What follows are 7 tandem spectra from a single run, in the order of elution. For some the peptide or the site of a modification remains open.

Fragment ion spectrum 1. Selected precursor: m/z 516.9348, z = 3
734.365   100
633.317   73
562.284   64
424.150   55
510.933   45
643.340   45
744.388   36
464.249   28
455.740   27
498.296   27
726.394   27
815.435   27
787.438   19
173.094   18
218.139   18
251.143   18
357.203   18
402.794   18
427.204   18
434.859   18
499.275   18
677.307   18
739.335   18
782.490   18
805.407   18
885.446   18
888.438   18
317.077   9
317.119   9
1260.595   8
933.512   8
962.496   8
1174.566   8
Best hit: KVESAQTATAGSEAAK [0.90]
Mods: none | Calculated monoisotopic mass: 1547.7791 Da | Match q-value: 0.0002
Assignments: {"173.094": "TA internal", "510.933": "precursor-H2O^3+", "562.284": "y6", "633.317": "y7", "643.340": "b6", "734.365": "y8", "744.388": "b7", "805.407": "y9", "815.435": "b8", "888.438": "y10-H2O", "1174.566": "y13-H2O", "1260.595": "b13"}

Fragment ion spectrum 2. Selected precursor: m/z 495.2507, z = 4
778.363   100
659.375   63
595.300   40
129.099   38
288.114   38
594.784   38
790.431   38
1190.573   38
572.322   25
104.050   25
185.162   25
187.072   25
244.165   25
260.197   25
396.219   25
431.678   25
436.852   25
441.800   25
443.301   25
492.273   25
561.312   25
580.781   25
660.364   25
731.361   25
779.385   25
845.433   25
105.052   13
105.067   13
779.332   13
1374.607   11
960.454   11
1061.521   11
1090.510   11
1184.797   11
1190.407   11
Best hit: SKVKTEGDDVEMSEAKPK [0.90]
Mods: none | Calculated monoisotopic mass: 1976.9725 Da | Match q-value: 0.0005
Assignments: {"104.050": "M immonium", "244.165": "y2", "443.301": "b4", "594.784": "b11^2+", "659.375": "y6", "845.433": "b8", "960.454": "b9"}

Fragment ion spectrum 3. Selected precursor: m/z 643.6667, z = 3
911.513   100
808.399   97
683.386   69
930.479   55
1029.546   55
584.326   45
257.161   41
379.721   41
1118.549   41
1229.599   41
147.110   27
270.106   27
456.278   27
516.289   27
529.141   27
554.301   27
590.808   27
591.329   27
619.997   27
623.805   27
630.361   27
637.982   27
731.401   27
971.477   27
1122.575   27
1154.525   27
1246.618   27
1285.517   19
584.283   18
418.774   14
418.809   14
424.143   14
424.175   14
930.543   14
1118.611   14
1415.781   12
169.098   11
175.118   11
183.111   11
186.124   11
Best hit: AGGKGNVVQGMGDKPSGIEK [0.90]
Mods: none | Calculated monoisotopic mass: 1927.9786 Da | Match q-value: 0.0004
Assignments: {"186.124": "GK internal", "379.721": "y7^2+", "584.326": "b7", "623.805": "y12^2+", "637.982": "precursor-NH3^3+", "683.386": "b8", "808.399": "y16^2+", "930.479": "y9", "1118.549": "y11", "1154.525": "b13-NH3", "1229.599": "y12-NH3", "1246.618": "y12"}

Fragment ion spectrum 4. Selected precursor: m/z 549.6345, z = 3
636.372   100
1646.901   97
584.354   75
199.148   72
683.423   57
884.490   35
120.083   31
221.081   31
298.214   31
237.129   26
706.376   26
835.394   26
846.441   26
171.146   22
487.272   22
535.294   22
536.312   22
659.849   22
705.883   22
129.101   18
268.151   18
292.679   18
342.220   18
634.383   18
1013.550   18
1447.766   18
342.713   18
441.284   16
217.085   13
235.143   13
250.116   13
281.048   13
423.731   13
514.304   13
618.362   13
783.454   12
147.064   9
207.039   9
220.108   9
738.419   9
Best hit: VHGIQVETFPYTKK [0.90]
Mods: none | Calculated monoisotopic mass: 1645.8828 Da | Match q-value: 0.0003
Assignments: {"120.083": "F immonium", "129.101": "y1-H2O", "268.151": "b5^2+", "423.731": "b8-H2O^2+", "535.294": "b5", "618.362": "y5-H2O", "636.372": "y5", "705.883": "y12^2+", "783.454": "y6", "846.441": "b8-H2O", "884.490": "y7", "1013.550": "y8", "1646.901": "precursor"}

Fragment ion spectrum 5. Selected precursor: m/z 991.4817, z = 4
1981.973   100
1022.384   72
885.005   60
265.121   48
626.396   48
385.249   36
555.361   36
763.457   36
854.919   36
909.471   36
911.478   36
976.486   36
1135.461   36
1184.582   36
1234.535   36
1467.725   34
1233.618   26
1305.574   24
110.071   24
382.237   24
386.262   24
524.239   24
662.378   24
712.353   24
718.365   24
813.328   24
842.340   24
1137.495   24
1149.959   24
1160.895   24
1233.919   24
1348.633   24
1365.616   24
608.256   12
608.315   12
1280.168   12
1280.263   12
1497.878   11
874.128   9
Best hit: TYMSESGEHIVAGTGELHLEIC[+57.0215]LSDLQNDHAGIPLR [0.90]
Mods: carbamidomethylation on C22 | Calculated monoisotopic mass: 3961.8939 Da | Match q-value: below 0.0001
Assignments: {"110.071": "H immonium", "265.121": "b2", "382.237": "y7^2+", "385.249": "y3", "555.361": "y5", "626.396": "y6", "718.365": "y13^2+", "763.457": "y7", "854.919": "y15^2+", "911.478": "y16^2+", "1022.384": "b9", "1135.461": "b10", "1160.895": "y32^3+", "1233.618": "y34^3+", "1234.535": "b11", "1305.574": "b12", "1365.616": "b25^2+"}

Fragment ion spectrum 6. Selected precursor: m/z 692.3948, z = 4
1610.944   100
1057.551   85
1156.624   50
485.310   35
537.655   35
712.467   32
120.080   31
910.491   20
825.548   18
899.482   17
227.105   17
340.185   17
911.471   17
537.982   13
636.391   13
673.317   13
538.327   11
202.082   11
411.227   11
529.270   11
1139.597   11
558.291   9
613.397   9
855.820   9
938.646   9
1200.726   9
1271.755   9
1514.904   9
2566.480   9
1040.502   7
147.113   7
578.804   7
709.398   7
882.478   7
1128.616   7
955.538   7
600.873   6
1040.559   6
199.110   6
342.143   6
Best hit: NSTGPRPSLFVPELAFDLLVKPQIK [0.75]; alternatively NSTGPRPSLFVPELAFDILVKPQIK [0.20]
The I/L forms fit the peaks equally well.
Assignments (top candidate): {"120.080": "F immonium", "147.113": "y1", "202.082": "b2", "340.185": "PEL internal", "342.143": "b4-H2O", "411.227": "PELA internal", "485.310": "y4", "529.270": "b10^2+", "537.655": "y14^3+", "558.291": "PELAF internal", "578.804": "b11^2+", "600.873": "y10^2+", "613.397": "y5", "636.391": "y11^2+", "673.317": "PELAFD internal", "712.467": "y6", "825.548": "y7", "855.820": "y23^3+", "882.478": "a9", "910.491": "b9", "938.646": "y8", "1040.502": "b10-NH3", "1057.551": "b10", "1128.616": "a11", "1139.597": "b11-NH3", "1156.624": "b11", "1200.726": "y10", "1271.755": "y11", "1610.944": "y14"}

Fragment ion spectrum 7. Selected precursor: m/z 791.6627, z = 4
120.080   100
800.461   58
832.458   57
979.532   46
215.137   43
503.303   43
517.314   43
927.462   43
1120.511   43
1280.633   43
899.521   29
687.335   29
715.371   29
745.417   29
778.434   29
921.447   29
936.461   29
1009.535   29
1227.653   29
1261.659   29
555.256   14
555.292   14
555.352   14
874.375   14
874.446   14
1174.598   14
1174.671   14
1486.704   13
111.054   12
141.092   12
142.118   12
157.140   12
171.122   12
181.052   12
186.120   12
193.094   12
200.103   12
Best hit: ITPTPGHGPEISNDLIGALDSVFSELQLSR [0.60]; alternatively another sequence or form [0.40]
Assignments: {"120.080": "F immonium", "215.137": "b2", "503.303": "y4", "745.417": "y6", "832.458": "y7", "979.532": "y8", "1280.633": "y11"}

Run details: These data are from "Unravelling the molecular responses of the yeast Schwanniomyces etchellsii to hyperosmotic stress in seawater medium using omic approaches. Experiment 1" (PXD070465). The sample: organism: Schwanniomyces etchellsii; strain: CECT 11406; material: yeast cells. Protein cleavage by trypsin. MS instrument: TripleTOF 6600+.